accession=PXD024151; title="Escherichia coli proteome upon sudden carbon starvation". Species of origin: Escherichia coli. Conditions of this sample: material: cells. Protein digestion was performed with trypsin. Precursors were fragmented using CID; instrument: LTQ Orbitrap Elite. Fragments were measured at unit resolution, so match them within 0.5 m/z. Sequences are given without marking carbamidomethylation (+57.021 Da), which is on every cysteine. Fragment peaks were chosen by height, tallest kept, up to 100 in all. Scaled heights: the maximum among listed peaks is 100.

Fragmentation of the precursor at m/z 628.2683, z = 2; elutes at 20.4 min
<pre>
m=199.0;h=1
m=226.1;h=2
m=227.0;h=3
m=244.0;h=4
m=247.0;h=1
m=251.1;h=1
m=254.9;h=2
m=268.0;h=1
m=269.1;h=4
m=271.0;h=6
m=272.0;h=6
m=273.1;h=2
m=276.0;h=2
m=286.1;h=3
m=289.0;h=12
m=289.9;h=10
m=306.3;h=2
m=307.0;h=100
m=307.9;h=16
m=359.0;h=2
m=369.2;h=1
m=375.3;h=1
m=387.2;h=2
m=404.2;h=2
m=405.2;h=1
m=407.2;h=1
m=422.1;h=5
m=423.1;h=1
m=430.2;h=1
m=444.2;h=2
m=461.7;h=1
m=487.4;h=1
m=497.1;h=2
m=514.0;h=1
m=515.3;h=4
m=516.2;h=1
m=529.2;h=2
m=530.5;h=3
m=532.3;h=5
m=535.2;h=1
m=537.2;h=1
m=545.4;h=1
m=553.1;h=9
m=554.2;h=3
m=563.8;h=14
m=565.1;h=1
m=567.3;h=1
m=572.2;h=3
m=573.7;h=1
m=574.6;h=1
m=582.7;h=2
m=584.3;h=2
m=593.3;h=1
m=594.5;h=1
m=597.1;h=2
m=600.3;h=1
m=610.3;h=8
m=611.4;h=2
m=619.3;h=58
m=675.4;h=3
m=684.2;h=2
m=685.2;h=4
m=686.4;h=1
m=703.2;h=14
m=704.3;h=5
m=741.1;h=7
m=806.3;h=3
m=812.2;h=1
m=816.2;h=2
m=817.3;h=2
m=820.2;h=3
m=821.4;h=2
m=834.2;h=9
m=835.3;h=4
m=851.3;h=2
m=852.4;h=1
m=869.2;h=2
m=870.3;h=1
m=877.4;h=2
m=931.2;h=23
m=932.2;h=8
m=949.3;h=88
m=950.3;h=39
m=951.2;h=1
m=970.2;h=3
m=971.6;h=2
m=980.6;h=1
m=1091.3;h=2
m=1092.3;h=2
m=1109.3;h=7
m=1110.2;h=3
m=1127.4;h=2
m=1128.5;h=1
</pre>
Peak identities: y2 307.0; y3 422.1; y4 553.1; y6 741.1; y9 970.2; y10++ 563.8; b2 286.1; b5 515.3; b6 572.2; b7 703.2; b8 834.2; b9 949.3; b10 1109.3; y2-H2O 289.0; b2-NH3 269.1; b7-H2O 685.2; b8-H2O 816.2; b9-H2O 931.2; a8 806.3; parent-H2O++ 619.3; y3 isotope 423.1; b5 isotope 516.2; b7-H2O isotope 686.4; b7 isotope 704.3; b8 isotope 835.3; b9 isotope 950.3; b10 isotope 1110.2
Match: ERTGAGMMDCK
Estimated probability: 99%
Lower-ranked matches: none in contention
Modified residues: only the fixed ones; Molecular formula: C47H82N16O18S3; Error: +5.2 ppm; Matched intensity: 73%; Bond coverage: 8 of 10; From protein: Elongation factor Ts (tsf, P0A6P3); Location: 14-24; Organism: Escherichia coli